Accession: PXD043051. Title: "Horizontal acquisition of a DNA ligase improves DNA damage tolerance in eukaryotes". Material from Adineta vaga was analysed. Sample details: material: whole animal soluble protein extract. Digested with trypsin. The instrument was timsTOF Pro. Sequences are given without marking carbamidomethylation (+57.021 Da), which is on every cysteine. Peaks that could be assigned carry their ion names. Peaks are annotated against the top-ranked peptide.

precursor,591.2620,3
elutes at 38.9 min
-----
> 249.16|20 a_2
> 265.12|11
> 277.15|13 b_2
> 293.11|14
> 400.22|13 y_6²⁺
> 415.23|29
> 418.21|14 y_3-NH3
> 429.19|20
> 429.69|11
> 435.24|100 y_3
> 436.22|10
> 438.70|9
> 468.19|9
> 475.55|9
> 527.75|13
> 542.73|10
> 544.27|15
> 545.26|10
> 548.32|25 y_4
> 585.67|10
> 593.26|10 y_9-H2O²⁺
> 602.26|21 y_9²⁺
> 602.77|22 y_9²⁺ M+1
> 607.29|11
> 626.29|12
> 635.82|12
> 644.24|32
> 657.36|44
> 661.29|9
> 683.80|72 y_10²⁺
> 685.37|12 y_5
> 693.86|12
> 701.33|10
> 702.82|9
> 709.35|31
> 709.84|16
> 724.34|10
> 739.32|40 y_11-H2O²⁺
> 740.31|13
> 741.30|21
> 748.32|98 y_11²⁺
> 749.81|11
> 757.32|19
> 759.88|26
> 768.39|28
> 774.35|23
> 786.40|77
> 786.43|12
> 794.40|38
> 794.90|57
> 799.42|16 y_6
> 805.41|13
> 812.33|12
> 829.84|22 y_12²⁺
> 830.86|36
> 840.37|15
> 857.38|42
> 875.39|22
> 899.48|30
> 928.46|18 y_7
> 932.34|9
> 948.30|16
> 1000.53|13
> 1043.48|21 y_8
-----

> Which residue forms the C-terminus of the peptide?
R (arginine).

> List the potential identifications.
#1 IYEYCDENHLPYR (99%)

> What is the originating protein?
L-2-hydroxyglutarate dehydrogenase, mitochondrial (IZO911_LOCUS18041, A0A814HEP1, Adineta steineri), residues 75 to 87; the same sequence is also encoded elsewhere (other genes: 3).

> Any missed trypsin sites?
The peptide contains none.

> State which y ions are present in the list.
y3, y4, y5, y6, y7, y8, y9, y10, y11 and y12.